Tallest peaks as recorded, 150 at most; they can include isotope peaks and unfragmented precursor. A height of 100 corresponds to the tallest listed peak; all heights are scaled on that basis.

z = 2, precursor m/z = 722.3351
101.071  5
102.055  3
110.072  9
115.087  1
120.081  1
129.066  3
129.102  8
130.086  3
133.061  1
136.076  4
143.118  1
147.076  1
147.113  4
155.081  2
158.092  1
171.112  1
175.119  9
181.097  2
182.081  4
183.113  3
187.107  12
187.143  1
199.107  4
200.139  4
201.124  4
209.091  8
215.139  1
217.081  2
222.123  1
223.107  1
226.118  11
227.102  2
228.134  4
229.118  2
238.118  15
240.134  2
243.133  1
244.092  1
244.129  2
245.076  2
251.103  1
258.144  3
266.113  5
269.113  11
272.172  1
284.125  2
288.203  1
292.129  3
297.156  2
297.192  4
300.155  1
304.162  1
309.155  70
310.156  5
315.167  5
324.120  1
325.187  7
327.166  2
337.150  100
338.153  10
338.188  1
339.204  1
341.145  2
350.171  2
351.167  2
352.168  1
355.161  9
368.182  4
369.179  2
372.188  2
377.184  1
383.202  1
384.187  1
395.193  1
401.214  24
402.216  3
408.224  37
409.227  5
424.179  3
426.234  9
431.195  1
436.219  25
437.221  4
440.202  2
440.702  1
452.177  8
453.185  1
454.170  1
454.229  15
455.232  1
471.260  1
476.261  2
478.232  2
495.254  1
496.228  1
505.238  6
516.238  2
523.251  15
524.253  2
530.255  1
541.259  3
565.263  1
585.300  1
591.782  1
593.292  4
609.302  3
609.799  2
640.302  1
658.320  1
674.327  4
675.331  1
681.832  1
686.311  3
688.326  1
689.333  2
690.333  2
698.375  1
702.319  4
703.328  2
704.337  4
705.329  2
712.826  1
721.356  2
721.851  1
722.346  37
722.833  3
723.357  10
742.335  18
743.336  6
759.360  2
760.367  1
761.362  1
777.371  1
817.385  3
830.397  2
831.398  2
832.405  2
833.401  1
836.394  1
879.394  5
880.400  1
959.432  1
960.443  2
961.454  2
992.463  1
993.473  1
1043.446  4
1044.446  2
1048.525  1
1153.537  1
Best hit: [Gln->pyro-Glu]-QDPQLHPEDPER
Estimated confidence: good, 90%
Not ruled out: -
Modifications: cyclisation to pyroglutamate on the N-terminus | Precursor error: +9.0 ppm | Explained intensity: 17% | Protein match: Large ribosomal subunit protein bL28m (MRPL28, Q13084) | Protein positions: 172-183 | Order not shown by the fragments: Q1-D2, P7-E8
Peak annotations:
175.119	y1
304.162	y2
401.214	y3
516.238	y4
742.335	y6
879.394	y7
440.202	y7^2
609.302	y10^2
324.120	b3
452.177	b4
565.263	b5
702.319	b6
1043.446	b9
158.092	y1-17
383.202	y3-18
384.187	y3-17
431.195	y7-18^2
424.179	a4
674.327	a6
101.071	immonium Q
102.055	immonium E
110.072	immonium H
402.216	y3 iso1
440.702	y7^2 iso1
453.185	b4 iso1
609.799	y10^2 iso1
675.331	a6 iso1
703.328	b6 iso1
743.336	y6 iso1
880.400	y7 iso1
1044.446	b9 iso1

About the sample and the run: The sample was prepared from Homo sapiens. Sample details: strain: VCaP; material: prostate cancer cell line. The peptides come from proteins digested with trypsin. The spectra come from Q Exactive Plus, and fragmentation was by HCD.